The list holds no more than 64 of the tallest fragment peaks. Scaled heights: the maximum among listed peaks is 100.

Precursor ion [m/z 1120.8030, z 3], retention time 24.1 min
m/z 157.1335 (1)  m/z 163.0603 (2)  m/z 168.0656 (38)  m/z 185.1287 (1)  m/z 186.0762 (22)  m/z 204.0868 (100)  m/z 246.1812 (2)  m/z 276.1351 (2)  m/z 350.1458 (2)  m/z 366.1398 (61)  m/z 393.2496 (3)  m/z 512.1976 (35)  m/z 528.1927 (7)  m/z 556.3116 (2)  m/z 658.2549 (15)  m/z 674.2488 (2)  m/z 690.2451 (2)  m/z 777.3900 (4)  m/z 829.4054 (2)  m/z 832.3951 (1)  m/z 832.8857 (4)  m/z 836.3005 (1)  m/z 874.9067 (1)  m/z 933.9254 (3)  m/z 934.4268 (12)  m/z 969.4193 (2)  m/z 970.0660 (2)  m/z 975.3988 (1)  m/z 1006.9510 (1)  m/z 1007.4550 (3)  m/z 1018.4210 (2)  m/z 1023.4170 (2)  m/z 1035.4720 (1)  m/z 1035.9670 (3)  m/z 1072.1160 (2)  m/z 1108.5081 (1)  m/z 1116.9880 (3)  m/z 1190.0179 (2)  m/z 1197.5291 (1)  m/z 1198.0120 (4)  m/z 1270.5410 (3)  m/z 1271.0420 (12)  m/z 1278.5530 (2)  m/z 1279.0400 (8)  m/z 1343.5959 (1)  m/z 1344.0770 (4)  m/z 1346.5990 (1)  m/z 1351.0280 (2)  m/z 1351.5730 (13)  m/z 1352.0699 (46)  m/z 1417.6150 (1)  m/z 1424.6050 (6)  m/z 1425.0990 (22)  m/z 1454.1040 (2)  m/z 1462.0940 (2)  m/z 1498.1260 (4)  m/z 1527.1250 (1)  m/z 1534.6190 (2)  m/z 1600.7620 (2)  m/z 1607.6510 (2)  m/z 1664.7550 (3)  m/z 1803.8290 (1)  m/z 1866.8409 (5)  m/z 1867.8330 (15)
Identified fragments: 157.1335 [a2+], 168.0656 [HexNAc-2H2O oxonium], 185.1287 [b2+], 186.0762 [HexNAc-H2O oxonium], 204.0868 [HexNAc oxonium], 246.1812 [y2+], 276.1351 [internal-FQ], 366.1398 [HexHexNAc oxonium], 393.2496 [y3+], 512.1976 [HexHexNAcFuc oxonium], 528.1927 [Hex2HexNAc oxonium], 556.3116 [y4+], 829.4054 [y7+], 832.3951 [Y0++], 933.9254 [Y1++], 1035.4720 [Y2++], 1035.9670 [Y2++ isotope], 1108.5081 [Y2+Fuc++], 1197.5291 [Y4++], 1278.5530 [Y5++], 1866.8409 [Y1+]
Best hit: LAFQNM(ox)NGSEYFVK carrying about 1696 Da of N-glycan of unsettled composition, taking the precursor as the M+1 isotope peak (0.90)

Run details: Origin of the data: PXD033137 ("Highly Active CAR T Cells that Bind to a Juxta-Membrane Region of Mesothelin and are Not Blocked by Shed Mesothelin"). Sample organism: Homo sapiens. Shed MSLN isolated from ascites on an SS1P immunotoxin anti-MSLN affinity column (NHS-Sepharose), eluted at pH 3.0, fractionated, trypsin digested; LC-MS/MS on Orbitrap Fusion. Recorded for this sample: extract: anti-MSLN affinity-purified shed MSLN, trypsin digest; fraction: fraction 5. The protein sample was treated with trypsin for digestion. Measurements were performed with Orbitrap Fusion as the instrument.